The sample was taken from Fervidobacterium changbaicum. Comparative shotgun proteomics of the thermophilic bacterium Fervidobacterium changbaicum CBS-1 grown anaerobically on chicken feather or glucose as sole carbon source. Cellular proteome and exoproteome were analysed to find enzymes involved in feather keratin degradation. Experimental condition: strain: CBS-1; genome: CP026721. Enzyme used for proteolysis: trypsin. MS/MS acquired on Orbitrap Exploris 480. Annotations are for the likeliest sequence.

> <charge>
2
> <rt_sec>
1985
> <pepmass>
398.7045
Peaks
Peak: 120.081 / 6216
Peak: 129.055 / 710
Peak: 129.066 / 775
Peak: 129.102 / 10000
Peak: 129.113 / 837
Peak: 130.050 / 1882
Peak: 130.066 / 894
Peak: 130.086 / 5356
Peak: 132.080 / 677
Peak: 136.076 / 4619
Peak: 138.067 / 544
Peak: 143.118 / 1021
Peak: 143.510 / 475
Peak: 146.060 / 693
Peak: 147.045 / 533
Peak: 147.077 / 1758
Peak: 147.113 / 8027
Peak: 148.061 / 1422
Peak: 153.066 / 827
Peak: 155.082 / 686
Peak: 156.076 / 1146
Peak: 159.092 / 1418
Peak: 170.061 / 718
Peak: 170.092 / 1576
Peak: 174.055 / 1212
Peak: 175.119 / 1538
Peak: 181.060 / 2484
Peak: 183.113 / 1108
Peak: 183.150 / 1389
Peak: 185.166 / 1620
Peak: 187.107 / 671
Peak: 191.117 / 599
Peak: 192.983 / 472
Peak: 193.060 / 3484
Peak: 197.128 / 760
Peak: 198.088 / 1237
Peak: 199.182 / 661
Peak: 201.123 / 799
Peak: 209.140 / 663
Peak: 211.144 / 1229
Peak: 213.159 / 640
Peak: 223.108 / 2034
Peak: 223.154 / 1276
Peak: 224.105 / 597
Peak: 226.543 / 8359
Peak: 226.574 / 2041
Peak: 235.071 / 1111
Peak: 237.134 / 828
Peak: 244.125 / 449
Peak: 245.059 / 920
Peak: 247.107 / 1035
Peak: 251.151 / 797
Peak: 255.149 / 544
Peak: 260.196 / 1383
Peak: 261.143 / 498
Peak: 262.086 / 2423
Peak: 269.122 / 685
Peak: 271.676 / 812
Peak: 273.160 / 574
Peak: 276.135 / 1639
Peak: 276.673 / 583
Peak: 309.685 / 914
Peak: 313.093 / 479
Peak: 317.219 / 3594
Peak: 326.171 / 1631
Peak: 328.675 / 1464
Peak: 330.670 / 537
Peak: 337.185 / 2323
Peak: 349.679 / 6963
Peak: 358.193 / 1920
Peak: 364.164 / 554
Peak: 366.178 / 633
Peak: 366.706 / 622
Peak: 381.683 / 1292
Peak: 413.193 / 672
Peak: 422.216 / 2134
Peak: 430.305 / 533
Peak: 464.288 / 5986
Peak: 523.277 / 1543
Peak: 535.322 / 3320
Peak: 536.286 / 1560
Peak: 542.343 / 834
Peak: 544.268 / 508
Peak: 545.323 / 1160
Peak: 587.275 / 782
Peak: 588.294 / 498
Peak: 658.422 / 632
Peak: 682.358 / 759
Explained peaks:
ion	m/z
y1 +K	147.113
y2 +L	260.196
y3 +G	317.219
y4 +F	464.288
y5 +A	535.322
y6 +M(ox)	682.358
b2 +NM(ox)	262.086
y1-H2O	129.102
y1-NH3	130.086
b2-CH4SO	198.088
b2-NH3	245.059
b3-CH4SO	269.122
prec-CH4SO++	366.706
int AFG	276.135
F immonium	120.081
Peptide candidates:
1. NM(ox)AFGLK [confident]
Elemental formula: C35H57N9O10S
Precursor error: -0.6 ppm
Share of listed intensity explained: 36%
Cleavages seen: 6 of 6
Species: Fervidobacterium changbaicum
Cleavage: one end was not made by the enzyme